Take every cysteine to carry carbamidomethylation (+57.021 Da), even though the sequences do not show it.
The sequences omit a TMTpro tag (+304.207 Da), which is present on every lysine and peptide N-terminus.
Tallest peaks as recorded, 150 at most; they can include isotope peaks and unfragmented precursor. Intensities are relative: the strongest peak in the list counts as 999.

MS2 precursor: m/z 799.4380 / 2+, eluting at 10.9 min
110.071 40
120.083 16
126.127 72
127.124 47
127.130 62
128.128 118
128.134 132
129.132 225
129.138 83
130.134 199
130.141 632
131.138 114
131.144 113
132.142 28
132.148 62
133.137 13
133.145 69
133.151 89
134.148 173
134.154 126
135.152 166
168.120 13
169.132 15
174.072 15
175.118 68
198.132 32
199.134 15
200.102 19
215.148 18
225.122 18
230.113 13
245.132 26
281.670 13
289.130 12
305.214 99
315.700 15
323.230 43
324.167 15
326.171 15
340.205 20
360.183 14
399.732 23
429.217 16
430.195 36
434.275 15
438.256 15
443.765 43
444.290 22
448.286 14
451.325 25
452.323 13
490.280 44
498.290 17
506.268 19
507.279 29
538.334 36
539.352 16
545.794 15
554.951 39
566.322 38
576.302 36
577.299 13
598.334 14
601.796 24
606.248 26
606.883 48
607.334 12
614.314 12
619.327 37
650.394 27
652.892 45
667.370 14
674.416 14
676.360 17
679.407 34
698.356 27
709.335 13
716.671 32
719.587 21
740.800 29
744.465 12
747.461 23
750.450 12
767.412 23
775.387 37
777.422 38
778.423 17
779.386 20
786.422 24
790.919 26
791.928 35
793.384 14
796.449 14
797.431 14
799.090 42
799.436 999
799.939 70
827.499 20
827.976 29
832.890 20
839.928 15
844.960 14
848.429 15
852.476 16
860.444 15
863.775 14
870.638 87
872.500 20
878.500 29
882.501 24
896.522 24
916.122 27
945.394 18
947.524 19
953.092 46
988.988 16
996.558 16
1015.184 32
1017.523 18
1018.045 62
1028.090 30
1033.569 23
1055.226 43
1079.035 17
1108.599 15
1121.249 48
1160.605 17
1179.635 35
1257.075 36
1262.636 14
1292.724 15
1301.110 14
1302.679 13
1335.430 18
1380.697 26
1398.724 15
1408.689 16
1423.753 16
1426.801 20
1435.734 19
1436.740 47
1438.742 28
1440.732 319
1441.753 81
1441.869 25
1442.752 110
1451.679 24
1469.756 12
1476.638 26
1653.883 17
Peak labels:
y_1 +R	175.12
y_4 +ALM	490.28
y_5 +E	619.33
y_7 +QT	848.43
b_2 +NF	566.32
b_3 +L	679.41
b_4 +A	750.45
b_5 +Q	878.50
b_7 +TE	1108.60
b_8 +A	1179.64
b_9 +L	1292.72
b_10 +M	1423.75
y_2-NH3	289.13
a_2	538.33
parent-NH3²⁺	790.92
parent²⁺	799.44
imm. F	120.08
intact tag	305.21
reporter ion	126.13
reporter ion	127.12
reporter ion	127.13
reporter ion	128.13
reporter ion	128.13
reporter ion	129.13
reporter ion	129.14
reporter ion	130.13
reporter ion	130.14
reporter ion	131.14
reporter ion	131.14
reporter ion	132.14
reporter ion	132.15
reporter ion	133.14
reporter ion	133.15
reporter ion	133.15
reporter ion	134.15
reporter ion	134.15
reporter ion	135.15
parent²⁺ isotope	799.94
First choice: NFLAQTEALMR - fairly high, 90%
Formula: C64[13C]7H117N17[15N]2O20S | Intensity explained: 57% | Bond coverage: 9 of 10 | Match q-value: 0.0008 | Protein: Glucose-6-phosphate isomerase (GPI, P06744) | Position in protein: 428-438 | Taxon: Homo sapiens | Measured neutral mass: 1596.861 Da | Order not shown by the fragments: N1-F2

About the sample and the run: This one is from Homo sapiens. The sample: run type: fraction series; material: spinal cord tissue; extract: high-pH reversed-phase peptide fraction; fraction: 05. The protein sample was treated with trypsin for digestion. These are HCD spectra acquired on Orbitrap Astral.